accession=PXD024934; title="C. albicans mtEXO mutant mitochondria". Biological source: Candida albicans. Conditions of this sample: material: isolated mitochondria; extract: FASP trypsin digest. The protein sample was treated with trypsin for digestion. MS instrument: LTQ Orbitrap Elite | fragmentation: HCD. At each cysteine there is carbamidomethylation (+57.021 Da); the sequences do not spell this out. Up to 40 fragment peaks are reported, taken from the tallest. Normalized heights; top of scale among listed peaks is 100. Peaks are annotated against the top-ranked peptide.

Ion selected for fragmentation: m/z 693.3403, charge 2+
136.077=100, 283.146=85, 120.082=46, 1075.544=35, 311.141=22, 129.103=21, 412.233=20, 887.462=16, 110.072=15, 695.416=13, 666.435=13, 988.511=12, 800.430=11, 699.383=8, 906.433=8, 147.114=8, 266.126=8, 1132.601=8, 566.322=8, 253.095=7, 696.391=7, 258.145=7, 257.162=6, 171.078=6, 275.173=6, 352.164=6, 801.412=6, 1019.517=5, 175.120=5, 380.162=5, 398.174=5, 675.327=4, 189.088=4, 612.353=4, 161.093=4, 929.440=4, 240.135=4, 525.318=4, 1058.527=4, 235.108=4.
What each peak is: [(110.072, "imm. H"), (120.082, "imm. F"), (129.103, "y(1)-18"), (136.077, "imm. Y"), (147.114, "y(1)"), (161.093, "internal ST-28"), (171.078, "internal ST-18"), (189.088, "internal ST"), (235.108, "internal FS"), (257.162, "y(2)-18"), (258.145, "y(2)-17"), (266.126, "internal HQ"), (275.173, "y(2)"), (283.146, "a(2)"), (311.141, "b(2)"), (380.162, "b(3)-18"), (398.174, "b(3)"), (412.233, "y(3)"), (525.318, "y(4)"), (612.353, "y(5)"), (699.383, "y(6)"), (800.430, "y(7)"), (887.462, "y(8)"), (988.511, "y(9)"), (1058.527, "y(10)-17"), (1075.544, "y(10)")]
Match: YFSTSTSSLHQK
Certainty: 0.99
PTMs: none | Bond coverage: 10 of 11 | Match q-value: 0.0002 | Protein's organism: Candida albicans | Precursor neutral mass: 1384.666 Da